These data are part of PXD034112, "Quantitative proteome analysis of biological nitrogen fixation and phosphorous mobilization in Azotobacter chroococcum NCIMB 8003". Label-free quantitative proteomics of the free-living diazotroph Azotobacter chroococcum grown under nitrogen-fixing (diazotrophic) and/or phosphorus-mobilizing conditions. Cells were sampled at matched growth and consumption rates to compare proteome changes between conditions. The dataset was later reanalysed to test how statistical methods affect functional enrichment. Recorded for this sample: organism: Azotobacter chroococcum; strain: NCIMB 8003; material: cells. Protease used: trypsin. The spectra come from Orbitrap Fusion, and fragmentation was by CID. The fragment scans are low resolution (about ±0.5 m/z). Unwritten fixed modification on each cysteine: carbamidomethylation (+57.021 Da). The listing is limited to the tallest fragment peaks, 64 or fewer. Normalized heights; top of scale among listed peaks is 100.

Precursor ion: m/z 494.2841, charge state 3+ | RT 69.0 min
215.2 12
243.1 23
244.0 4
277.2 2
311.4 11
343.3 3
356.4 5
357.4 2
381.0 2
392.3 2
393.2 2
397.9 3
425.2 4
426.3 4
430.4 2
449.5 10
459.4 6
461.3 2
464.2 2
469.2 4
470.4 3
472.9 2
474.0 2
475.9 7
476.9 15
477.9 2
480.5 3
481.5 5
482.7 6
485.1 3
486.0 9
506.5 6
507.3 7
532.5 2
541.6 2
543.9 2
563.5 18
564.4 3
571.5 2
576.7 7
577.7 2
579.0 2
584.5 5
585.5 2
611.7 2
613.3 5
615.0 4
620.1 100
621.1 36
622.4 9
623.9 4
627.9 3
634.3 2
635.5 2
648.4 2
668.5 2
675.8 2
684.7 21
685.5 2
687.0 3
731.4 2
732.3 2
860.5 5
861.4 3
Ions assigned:
y3: 425.2
y5++: 311.4
y7++: 449.5
y9++: 563.5
y10++: 620.1
y11++: 684.7
b2: 243.1
b3: 356.4
b4: 469.2
b5: 584.5
b6: 731.4
b7: 860.5
a2: 215.2
b7 isotope: 861.4
Peptide: IELLDFEPVIHR, confident, 99%
Modifications: none | Molecular formula: C69H109N17O19 | Theoretical neutral mass: 1479.8086 Da | Precursor mass error: +14.8 ppm | Intensity explained: 51% | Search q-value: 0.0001 | Observed mass: 1479.830 Da | Residues whose order the peaks leave open: P8-V9, I10-R12